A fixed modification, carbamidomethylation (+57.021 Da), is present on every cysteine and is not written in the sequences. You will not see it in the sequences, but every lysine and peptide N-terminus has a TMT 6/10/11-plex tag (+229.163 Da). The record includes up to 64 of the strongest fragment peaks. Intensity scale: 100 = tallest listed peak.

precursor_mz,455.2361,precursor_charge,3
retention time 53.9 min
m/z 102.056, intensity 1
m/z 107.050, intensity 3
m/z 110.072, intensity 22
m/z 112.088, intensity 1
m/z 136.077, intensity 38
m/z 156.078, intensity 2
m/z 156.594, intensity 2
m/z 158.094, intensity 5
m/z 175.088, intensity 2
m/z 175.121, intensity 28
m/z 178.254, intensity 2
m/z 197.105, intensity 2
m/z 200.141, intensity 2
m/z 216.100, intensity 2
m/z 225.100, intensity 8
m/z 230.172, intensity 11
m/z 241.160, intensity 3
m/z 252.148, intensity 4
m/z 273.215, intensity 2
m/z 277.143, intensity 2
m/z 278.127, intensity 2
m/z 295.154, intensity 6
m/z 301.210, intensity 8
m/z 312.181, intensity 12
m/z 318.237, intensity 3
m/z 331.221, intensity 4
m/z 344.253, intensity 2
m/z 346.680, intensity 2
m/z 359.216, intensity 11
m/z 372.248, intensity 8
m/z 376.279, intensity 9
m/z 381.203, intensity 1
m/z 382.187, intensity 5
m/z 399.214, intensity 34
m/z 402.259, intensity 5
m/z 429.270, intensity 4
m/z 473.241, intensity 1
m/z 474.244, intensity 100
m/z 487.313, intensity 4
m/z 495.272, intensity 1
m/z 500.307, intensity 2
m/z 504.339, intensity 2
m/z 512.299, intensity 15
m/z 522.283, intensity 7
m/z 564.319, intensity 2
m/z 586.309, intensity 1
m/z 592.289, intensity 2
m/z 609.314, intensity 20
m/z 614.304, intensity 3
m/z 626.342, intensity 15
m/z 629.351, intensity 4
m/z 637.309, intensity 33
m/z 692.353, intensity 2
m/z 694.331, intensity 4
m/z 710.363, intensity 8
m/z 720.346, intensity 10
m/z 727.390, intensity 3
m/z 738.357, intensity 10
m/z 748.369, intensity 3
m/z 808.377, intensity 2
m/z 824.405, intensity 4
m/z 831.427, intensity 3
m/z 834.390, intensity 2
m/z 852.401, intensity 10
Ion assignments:
175.121: y1
312.181: y2
156.594: y2++
399.214: y3
512.299: y4
626.342: y5
727.390: y6
359.216: b1
474.244: b2
637.309: b3
738.357: b4
852.401: b5
158.094: y1-NH3
295.154: y2-NH3
381.203: y3-H2O
382.187: y3-NH3
495.272: y4-NH3
710.363: y6-NH3
720.346: b4-H2O
834.390: b5-H2O
331.221: a1
609.314: a3
824.405: a5
197.105: internal-SH-CO
216.100: internal-TN
225.100: internal-SH
102.056: imm E
110.072: imm H
112.088: imm R-NH3
136.077: imm Y
230.172: cleaved tag
Top candidate: EDYTNLSHR, 99%
Formula: C55[13C]4H91N16[15N]O20
Calculated monoisotopic mass: 1362.6731 Da
Share of listed intensity explained: 80%

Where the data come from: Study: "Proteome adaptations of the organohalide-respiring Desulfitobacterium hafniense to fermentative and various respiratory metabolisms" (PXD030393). The sample material stems from Desulfitobacterium hafniense DCB-2. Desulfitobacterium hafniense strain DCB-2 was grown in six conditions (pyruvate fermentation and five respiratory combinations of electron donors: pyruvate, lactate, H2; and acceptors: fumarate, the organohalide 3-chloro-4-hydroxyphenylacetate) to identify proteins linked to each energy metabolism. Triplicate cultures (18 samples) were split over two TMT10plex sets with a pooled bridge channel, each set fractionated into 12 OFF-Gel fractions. Recorded for this sample: strain: DCB-2; material: cells; extract: OFF-Gel peptide fraction; fraction: 05. Protein cleavage by trypsin. Instrument and fragmentation method: Orbitrap Fusion Lumos, HCD.